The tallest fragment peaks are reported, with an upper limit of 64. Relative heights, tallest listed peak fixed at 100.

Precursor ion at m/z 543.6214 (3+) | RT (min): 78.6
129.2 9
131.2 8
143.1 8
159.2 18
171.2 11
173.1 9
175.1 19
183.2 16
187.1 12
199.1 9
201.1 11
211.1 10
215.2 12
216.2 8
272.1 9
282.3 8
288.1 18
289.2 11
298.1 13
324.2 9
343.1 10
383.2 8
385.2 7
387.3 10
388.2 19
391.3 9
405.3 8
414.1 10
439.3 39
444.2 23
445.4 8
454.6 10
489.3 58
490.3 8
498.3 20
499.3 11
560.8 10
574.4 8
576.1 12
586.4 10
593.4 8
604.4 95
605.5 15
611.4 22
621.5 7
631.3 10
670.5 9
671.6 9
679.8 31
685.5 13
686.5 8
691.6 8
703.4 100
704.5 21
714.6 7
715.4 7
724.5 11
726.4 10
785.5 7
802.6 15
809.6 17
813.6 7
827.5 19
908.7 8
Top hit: TGEPLLDTVVDTVNR
ID confidence: 99%
Mass error: +0.4 ppm
Explained intensity: 55%
Cleavages seen: 12 of 14
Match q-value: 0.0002
Fragment assignments: 703.4 y(6) | 604.4 y(5) | 489.3 y(4) | 611.4 b(6) | 704.5 y(6) iso1 | 498.3 b(5) | 827.5 b(8) | 175.1 y(1) | 388.2 y(3) | 288.1 b(3) | 159.2 b(2) | 605.5 y(5) iso1 | 802.6 y(7) | 685.5 y(6)-H2O | 586.4 y(5)-H2O | 726.4 b(7) | 272.1 y(2)-NH3 | 671.6 y(12)(2+) | 131.2 a(2) | 593.4 b(6)-H2O | 490.3 y(4) iso1 | 686.5 y(6)-H2O iso1 | 385.2 b(4) | 785.5 y(7)-NH3 | 621.5 b(12)(2+)

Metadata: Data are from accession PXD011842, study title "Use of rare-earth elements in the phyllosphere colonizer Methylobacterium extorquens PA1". In terms of species, the sample is from Methylorubrum extorquens PA1. Experimental condition: strain: PA1; material: bacterial cells. Protein digestion was performed with trypsin. Acquired on Orbitrap Fusion with HCD. Expect fragment mass errors of up to 0.5 m/z.